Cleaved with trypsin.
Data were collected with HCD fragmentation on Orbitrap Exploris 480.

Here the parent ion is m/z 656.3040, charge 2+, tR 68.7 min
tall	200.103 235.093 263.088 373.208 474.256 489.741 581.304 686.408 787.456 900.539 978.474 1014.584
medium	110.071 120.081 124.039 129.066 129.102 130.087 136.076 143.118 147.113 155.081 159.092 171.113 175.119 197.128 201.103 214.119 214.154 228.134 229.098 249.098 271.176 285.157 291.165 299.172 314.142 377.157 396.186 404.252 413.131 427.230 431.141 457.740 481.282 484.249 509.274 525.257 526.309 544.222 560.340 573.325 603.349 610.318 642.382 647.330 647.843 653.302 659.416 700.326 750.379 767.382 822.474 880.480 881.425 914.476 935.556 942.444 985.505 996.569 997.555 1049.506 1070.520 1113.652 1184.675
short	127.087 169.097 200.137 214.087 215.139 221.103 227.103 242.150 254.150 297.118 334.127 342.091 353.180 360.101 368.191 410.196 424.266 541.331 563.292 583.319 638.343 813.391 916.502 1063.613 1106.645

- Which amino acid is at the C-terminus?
  R (arginine).

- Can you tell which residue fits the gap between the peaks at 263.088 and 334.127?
  The residue mass of alanine (A) is 71.037, which matches the gap of 71.039.

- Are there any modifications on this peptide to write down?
  Yes, this peptide carries methylthio (MMTS) blocking on C1 and oxidation on M6.

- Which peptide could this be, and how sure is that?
  C[+45.9877]LAPMM[+15.9949]SEVIR, probability 0.95

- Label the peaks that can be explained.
  175.119 y1; 235.093 a2; 263.088 b2; 271.176 y2-NH3; 334.127 b3; 457.740 y8-CH4SO++; 489.741 y8++; 525.257 y9++; 603.349 y5; 750.379 y6; 881.425 y7; 914.476 y8-CH4SO; 978.474 y8; 1049.506 y9
Probably mixed in: GAAVNLTLVTPEK (2+, m/z 656.88): 129.066 b2; 147.113 y1; 200.103 b3; 299.172 b4; 373.208 y3; 474.256 y4; 573.325 y5; 686.408 y6; 787.456 y7; 900.539 y8; 1014.584 y9; 1113.652 y10